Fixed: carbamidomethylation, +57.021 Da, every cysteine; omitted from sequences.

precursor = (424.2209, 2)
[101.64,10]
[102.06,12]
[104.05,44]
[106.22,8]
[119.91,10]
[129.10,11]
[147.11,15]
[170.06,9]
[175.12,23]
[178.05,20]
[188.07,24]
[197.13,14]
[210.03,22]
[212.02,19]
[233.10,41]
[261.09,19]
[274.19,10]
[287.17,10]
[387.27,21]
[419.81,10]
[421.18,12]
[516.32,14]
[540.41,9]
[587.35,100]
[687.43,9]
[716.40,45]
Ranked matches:
- MEAEIVR (confident)
Precursor error: +0.4 ppm; Cleavages seen: 6 of 6; Residues whose order the peaks leave open: none
Interpreted peaks: 175.12 y1; 274.19 y2; 387.27 y3; 516.32 y4; 587.35 y5; 716.40 y6; 261.09 b2; 233.10 a2; 102.06 E immonium; 104.05 M immonium

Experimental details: Digested with trypsin. Spectra from Q Exactive, fragmentation method HCD.